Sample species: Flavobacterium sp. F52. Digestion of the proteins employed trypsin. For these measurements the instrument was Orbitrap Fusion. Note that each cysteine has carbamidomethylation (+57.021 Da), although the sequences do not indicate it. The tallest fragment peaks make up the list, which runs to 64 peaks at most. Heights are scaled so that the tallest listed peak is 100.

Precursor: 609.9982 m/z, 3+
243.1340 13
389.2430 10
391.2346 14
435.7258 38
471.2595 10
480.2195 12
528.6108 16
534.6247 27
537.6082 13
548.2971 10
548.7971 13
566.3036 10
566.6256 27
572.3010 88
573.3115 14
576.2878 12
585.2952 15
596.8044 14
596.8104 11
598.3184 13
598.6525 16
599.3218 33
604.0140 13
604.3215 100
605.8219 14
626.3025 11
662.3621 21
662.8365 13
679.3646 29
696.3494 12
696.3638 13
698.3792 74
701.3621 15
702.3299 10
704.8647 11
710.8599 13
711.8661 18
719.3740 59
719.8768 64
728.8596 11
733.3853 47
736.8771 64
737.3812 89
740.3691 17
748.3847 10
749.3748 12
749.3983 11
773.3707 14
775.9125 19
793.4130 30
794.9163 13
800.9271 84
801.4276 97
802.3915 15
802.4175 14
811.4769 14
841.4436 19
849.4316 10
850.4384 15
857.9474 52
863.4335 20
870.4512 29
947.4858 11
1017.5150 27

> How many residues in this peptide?
15 residues.

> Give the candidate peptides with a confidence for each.
LNKDNLLFHNIDLMK
Estimated confidence: confident, 99%

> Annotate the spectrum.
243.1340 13 n/a
389.2430 10 n/a
391.2346 14 y3
435.7258 38 y7++
471.2595 10 b4
480.2195 12 internal-HNID
528.6108 16 n/a
534.6247 27 n/a
537.6082 13 n/a
548.2971 10 b9++
548.7971 13 b9++ iso1
566.3036 10 n/a
566.6256 27 n/a
572.3010 88 y14+++
573.3115 14 n/a
576.2878 12 n/a
585.2952 15 b5
596.8044 14 n/a
596.8104 11 b10-NH3++
598.3184 13 n/a
598.6525 16 n/a
599.3218 33 n/a
604.0140 13 n/a
604.3215 100 prec-NH3+++
605.8219 14 n/a
626.3025 11 n/a
662.3621 21 n/a
662.8365 13 n/a
679.3646 29 y11++
696.3494 12 n/a
696.3638 13 n/a
698.3792 74 b6
701.3621 15 n/a
702.3299 10 n/a
704.8647 11 n/a
710.8599 13 b12-NH3++
711.8661 18 n/a
719.3740 59 b12++
719.8768 64 b12++ iso1
728.8596 11 n/a
733.3853 47 y6
736.8771 64 y12++
737.3812 89 y12++ iso1
740.3691 17 n/a
748.3847 10 n/a
749.3748 12 n/a
749.3983 11 n/a
773.3707 14 n/a
775.9125 19 b13++
793.4130 30 n/a
794.9163 13 n/a
800.9271 84 y13++
801.4276 97 y13++ iso1
802.3915 15 n/a
802.4175 14 n/a
811.4769 14 n/a
841.4436 19 b14++
849.4316 10 y14-NH3++
850.4384 15 n/a
857.9474 52 y14++
863.4335 20 n/a
870.4512 29 y7
947.4858 11 n/a
1017.5150 27 y8